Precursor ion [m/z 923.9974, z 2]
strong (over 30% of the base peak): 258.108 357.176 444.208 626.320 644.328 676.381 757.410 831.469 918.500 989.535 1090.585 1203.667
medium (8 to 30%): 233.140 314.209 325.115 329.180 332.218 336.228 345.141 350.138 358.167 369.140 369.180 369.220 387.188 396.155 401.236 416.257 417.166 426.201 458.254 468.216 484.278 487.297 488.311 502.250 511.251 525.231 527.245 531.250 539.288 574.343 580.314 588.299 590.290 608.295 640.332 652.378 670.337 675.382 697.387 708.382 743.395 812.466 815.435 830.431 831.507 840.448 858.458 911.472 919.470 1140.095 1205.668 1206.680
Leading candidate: DAAVSSLLTASGVTSGVVGR 0.99
Formula: C77H135N23O29 | Matched intensity: 54% | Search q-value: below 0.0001 | Protein match: Type II secretion pathway protein D (pulD, A0A0H3C3Y1) | Position in protein: 435-454 | Organism: Caulobacter vibrioides | Measured neutral mass: 1845.980 Da | Order not fixed by the main ion series: D1-A3, S6-L7, G12-V13, T14-S15, G16-R20
Explained peaks: y5+ = 487.297, y7+ = 675.382, y9+ = 831.469, y10+ = 918.500, y11+ = 989.535, y12+ = 1090.585, y13+ = 1203.667, b3+ = 258.108, b4+ = 357.176, b5+ = 444.208, b7+ = 644.328, b8+ = 757.410, b9+ = 858.458, b5-H2O+ = 426.201, b7-H2O+ = 626.320, b9-H2O+ = 840.448, b10-H2O+ = 911.472, a4+ = 329.180, internal SLL = 314.209

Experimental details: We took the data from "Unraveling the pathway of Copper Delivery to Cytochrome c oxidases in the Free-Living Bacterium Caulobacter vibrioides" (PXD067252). The sample was obtained from Caulobacter vibrioides NA1000. Sample details: strain: NA1000; material: whole cells. The peptides come from proteins digested with trypsin. Spectrometer: timsTOF Pro.